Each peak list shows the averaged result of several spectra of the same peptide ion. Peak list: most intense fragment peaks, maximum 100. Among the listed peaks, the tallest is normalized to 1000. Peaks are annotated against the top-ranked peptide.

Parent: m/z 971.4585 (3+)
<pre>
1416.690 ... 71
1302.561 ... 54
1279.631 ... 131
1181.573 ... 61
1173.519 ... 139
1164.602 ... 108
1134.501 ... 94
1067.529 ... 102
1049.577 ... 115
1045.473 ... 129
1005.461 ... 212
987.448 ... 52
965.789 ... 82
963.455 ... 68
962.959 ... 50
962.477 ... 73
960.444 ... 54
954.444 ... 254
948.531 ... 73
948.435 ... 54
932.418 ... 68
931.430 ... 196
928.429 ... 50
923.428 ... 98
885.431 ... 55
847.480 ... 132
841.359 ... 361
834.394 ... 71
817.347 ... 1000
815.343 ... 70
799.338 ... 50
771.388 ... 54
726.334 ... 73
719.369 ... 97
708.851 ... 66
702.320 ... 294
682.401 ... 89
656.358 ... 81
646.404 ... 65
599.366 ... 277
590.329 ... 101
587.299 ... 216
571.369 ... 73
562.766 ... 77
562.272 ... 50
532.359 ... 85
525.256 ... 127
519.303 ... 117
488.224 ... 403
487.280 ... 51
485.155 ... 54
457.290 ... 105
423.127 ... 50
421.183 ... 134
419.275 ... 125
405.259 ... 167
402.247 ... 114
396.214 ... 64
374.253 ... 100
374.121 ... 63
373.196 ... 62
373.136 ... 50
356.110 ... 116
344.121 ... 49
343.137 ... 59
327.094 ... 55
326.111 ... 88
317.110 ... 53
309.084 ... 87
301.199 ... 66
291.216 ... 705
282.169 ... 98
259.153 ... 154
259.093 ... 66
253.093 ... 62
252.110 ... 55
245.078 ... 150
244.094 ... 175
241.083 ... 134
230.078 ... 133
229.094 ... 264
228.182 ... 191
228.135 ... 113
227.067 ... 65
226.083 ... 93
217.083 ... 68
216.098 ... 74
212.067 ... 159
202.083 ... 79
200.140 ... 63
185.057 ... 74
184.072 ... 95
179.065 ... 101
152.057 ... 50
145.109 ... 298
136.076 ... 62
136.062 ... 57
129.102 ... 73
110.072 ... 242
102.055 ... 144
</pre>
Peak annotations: 102.06 is E immonium, 110.07 is H immonium, 145.11 is intact tag, 282.17 is b1, 291.22 is y1, 317.11 is internal SND, 343.14 is internal NNN, 396.21 is b2, 402.25 is y2-NH3, 419.28 is y2, 421.18 is b6++, 525.26 is b3, 532.36 is y3, 646.40 is y4, 708.85 is y11++, 726.33 is b5, 841.36 is b6, 847.48 is y6, 923.43 is y15++, 948.53 is y7, 954.44 is b7, 965.79 is precursor-NH3+++, 1049.58 is y8, 1067.53 is b8, 1164.60 is y9, 1181.57 is b9, 1279.63 is y10, 1416.69 is y11
Rank 1: [+144.1021]-HNESNDLINNNSHDDTTSNNLQK[+144.1021]
ID confidence: 0.99
Modified residues: an iTRAQ 4-plex tag on the N-terminus and an iTRAQ 4-plex tag on K23; Monoisotopic mass: 2911.3536 Da; Matched intensity: 33%; Cleavages seen: 18 of 22

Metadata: Sample organism: Plasmodium falciparum. Fragmented using HCD.